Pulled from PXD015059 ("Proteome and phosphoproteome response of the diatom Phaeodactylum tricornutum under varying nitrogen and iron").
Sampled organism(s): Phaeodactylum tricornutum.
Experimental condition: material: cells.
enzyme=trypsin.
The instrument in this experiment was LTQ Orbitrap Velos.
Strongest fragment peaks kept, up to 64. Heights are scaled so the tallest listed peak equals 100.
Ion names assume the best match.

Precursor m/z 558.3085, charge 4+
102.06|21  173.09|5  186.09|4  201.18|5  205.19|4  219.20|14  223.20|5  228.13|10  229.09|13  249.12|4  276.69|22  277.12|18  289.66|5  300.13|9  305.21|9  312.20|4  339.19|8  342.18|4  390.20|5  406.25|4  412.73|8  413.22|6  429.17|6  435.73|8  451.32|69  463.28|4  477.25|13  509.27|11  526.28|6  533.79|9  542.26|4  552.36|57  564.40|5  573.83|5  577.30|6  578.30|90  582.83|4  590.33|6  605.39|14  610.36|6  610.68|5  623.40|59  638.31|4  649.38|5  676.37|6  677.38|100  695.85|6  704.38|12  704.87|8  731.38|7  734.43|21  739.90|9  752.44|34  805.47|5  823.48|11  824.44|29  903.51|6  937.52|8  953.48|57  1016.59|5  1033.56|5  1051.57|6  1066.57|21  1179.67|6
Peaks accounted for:
b4 677.38
b3 578.30
y1 451.32
y3 623.40
b6 953.48
y2 552.36
y4 752.44
b5 824.44
y2++ 276.69
imm(E) 102.06
b7 1066.57
y4-H2O 734.43
int(FE) 277.12
y3-H2O 605.39
int(NN) 229.09
y5 823.48
int(LN) 228.13
int(NNA) 300.13
y6 937.52
y7++ 526.28
y7 1051.57
y5-H2O 805.47
a4 649.38
int(FEL) 390.20
y8-H2O++ 573.83
y7-H2O 1033.56
int(AT) 173.09
y8++ 582.83
y3++ 312.20
int(LNN) 342.18
int(FE-CO) 249.12
int(NA) 186.09
b2 463.28
Peptide matches:
1. [+304.2054]-TGDVFELLNNAEATK[+304.2054] (99%)
Mods: an iTRAQ 8-plex tag on the N-terminus and an iTRAQ 8-plex tag on K15; Precursor mass error: -2.4 ppm; Explained intensity: 77%; Backbone bonds with an ion: 13 of 14; Protein's organism: Phaeodactylum tricornutum; Neutral mass: 2229.205 Da; Order not fixed by the main ion series: T1-G2